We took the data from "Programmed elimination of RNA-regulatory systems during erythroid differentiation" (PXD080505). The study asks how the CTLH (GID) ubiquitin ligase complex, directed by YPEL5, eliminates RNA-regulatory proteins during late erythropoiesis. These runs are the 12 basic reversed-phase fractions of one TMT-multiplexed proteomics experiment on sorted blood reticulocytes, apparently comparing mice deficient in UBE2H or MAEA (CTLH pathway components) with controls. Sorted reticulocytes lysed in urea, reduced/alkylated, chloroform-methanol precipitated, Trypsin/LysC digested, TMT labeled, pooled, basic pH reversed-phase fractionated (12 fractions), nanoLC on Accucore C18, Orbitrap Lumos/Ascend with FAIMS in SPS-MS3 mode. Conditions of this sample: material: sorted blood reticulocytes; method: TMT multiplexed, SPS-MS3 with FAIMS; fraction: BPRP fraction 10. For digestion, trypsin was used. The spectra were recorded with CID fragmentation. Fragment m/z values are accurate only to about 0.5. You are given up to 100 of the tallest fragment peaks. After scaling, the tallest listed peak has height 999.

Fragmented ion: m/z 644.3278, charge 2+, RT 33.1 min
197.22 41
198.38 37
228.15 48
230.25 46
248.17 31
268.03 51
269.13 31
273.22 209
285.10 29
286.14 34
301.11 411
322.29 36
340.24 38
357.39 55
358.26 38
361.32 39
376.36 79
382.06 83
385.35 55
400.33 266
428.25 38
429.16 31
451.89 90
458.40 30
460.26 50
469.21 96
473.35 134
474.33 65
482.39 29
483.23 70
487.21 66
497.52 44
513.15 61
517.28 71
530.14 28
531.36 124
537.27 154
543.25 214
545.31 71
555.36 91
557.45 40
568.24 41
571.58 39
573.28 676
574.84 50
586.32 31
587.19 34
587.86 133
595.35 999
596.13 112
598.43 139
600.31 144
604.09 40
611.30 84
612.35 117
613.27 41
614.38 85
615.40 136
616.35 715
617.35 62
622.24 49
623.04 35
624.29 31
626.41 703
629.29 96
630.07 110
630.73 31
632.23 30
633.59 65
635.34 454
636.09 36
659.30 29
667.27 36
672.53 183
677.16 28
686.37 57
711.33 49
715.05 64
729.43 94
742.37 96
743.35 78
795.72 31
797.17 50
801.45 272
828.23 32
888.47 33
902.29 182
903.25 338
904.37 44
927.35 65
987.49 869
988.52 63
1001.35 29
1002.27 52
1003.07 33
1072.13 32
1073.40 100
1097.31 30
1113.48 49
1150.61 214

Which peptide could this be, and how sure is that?
1. HYWEVIVGER (prob. 0.99)

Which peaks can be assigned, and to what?
987.49 [y8+], 616.35 [b4+], 573.28 [y5+], 635.34 [precursor-H2O++], 301.11 [b2+], 801.45 [y7+], 1150.61 [y9+], 273.22 [a2+], 672.53 [y6+], 469.21 [b3-H2O+], 555.36 [y5-H2O+], 487.21 [b3+], 988.52 [y8+ M+1], 617.35 [b4+ M+1], 460.26 [y4+], 1113.48 [b9+], 361.32 [y3+], 286.14 [y2-H2O+]

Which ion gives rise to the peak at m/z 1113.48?
Peak at m/z 1113.48, assigned b9+: the first 9 residues (HYWEVIVGE), charge 1+.

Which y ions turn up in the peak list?
y3, y4, y5, y6, y7, y8 and y9.

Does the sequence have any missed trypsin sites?
Count: 0.